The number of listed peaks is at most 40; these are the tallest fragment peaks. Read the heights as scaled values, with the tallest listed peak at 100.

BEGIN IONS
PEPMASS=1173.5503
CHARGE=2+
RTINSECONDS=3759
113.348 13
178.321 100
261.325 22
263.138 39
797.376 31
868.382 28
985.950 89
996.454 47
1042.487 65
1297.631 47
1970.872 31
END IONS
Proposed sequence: VYLPDSSASESTIQASYDDAVK, probability 0.60
Neutral mass: 2345.086 Da
Peaks accounted for: b2 263.138 | y7 797.376 | y19++ 985.950 | y9 996.454 | y20++ 1042.487 | y12 1297.631 | y19 1970.872

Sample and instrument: Species listed for the study: Yarrowia lipolytica and Rhodotorula toruloides. The sample: strain: IFO0880; material: cells; method: label-free data-dependent acquisition, Orbitrap Fusion Lumos. The protease used was trypsin. Fragmented by HCD.